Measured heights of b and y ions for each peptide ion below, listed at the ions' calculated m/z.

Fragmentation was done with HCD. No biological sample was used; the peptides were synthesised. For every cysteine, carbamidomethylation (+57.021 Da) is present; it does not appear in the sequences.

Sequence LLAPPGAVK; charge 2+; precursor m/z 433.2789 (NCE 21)
227.175:579 <b2>
284.676:80 <y6(2+)>
298.213:160 <b3>
320.195:110 <y7(2+)>
376.737:20 <y8(2+)>
471.293:50 <y5>
568.345:470 <y6>
639.382:999 <y7>
752.466:70 <y8>

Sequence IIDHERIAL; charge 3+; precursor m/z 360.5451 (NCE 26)
132.102:80 <y1>
203.139:40 <y2>
227.175:20 <b2>
369.716:709 <y6(2+)>
382.706:160 <b6(2+)>
427.230:699 <y7(2+)>
439.248:40 <b7(2+)>
472.324:90 <y4>
474.767:280 <b8(2+)>
483.772:999 <y8(2+)>
601.367:280 <y5>
738.426:200 <y6>
764.405:30 <b6>
853.453:180 <y7>

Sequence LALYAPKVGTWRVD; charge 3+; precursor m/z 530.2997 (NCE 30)
134.045:70 <y1>
185.128:579 <b2>
233.113:20 <y2>
298.213:110 <b3>
338.674:10 <y5(2+)>
389.214:20 <y3>
480.767:150 <y8(2+)>
529.293:999 <y9(2+)>
564.812:689 <y10(2+)>
575.294:40 <y4>
646.343:739 <y11(2+)>
676.341:40 <y5>
702.885:839 <y12(2+)>
728.427:20 <b13(2+)>
733.363:320 <y6>
738.404:679 <y13(2+)>
832.431:280 <y7>
960.526:50 <y8>
1057.579:240 <y9>
1128.616:30 <y10>

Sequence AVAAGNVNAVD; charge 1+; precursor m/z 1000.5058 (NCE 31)
171.113:226 <b2>
242.150:516 <b3>
313.187:306 <b4>
484.251:790 <b6>
583.320:999 <b7>
697.363:500 <b8>
768.400:983 <b9>

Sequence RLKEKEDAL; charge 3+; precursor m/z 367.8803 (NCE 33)
132.102:999 <y1>
203.139:90 <y2>
270.192:230 <b2>
328.216:280 <b5(2+)>
392.737:340 <b6(2+)>
398.287:200 <b3>
450.251:440 <b7(2+)>
485.769:549 <b8(2+)>
527.330:230 <b4>
655.425:160 <b5>
784.468:190 <b6>

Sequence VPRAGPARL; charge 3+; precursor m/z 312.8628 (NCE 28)
359.240:30 <y3>
370.730:40 <y7(2+)>
419.256:999 <y8(2+)>
456.293:20 <y4>
513.314:20 <y5>
584.352:60 <y6>

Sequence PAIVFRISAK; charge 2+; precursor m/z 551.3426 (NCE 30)
147.113:509 <y1>
169.097:999 <b2>
218.150:120 <y2>
282.181:519 <b3>
305.182:40 <y3>
381.250:120 <b4>
418.266:30 <y4>
442.771:30 <b8(2+)>
467.298:340 <y8(2+)>
502.816:300 <y9(2+)>
574.367:90 <y5>
721.436:629 <y6>
820.504:909 <y7>
884.535:40 <b8>
933.588:829 <y8>
955.572:220 <b9>
1004.625:500 <y9>

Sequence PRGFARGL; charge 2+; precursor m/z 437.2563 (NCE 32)
132.102:140 <y1>
189.123:190 <y2>
254.161:180 <b2>
343.198:300 <b6(2+)>
371.709:190 <b7(2+)>
388.730:170 <y7(2+)>
458.251:110 <b4>
529.288:260 <b5>
563.330:100 <y5>
620.352:999 <y6>

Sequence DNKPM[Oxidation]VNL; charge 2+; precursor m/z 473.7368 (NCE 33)
132.102:999 <y1>
230.077:480 <b2>
246.145:569 <y2>
301.634:260 <b5(2+)>
345.213:30 <y3>
351.168:150 <b6(2+)>
358.172:150 <b3>
408.189:50 <b7(2+)>
455.225:70 <b4>
492.249:20 <y4>
589.301:190 <y5>
602.260:480 <b5>
701.329:460 <b6>
717.396:200 <y6>
815.372:180 <b7>
831.439:10 <y7>

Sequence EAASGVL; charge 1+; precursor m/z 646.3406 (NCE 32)
132.102:107 <y1>
201.087:799 <b2>
231.170:213 <y2>
272.124:693 <b3>
359.156:253 <b4>
375.224:226 <y4>
416.178:999 <b5>
446.261:173 <y5>
515.246:466 <b6>

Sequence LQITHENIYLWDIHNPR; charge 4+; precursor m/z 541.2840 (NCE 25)
242.150:361 <b2>
262.140:72 <y4(2+)>
272.172:48 <y2>
318.682:229 <y5(2+)>
355.234:24 <b3>
361.695:24 <b6(2+)>
376.196:36 <y6(2+)>
386.215:84 <y3>
405.209:12 <y9(3+)>
418.717:48 <b7(2+)>
469.236:144 <y7(2+)>
475.259:24 <b8(2+)>
523.274:120 <y4>
525.778:156 <y8(2+)>
556.790:24 <b9(2+)>
569.618:180 <y13(3+)>
603.301:241 <y14(3+)>
607.309:205 <y9(2+)>
636.358:36 <y5>
640.995:999 <y15(3+)>
663.851:36 <y10(2+)>
683.682:205 <y16(3+)>
720.873:36 <y11(2+)>
751.385:60 <y6>
785.394:36 <y12(2+)>
836.426:48 <b7>
853.924:24 <y13(2+)>
904.447:12 <y14(2+)>
937.464:48 <y7>
949.510:36 <b8>
1112.573:12 <b9>

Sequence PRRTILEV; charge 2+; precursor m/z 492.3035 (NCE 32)
118.086:240 <y1>
247.129:80 <y2>
254.161:90 <b2>
256.159:130 <b4(2+)>
312.701:150 <b5(2+)>
360.213:50 <y3>
369.243:310 <b6(2+)>
410.262:50 <b3>
433.764:999 <b7(2+)>
443.777:120 <y7(2+)>
624.394:30 <b5>
730.446:150 <y6>
737.478:20 <b6>
866.521:20 <b7>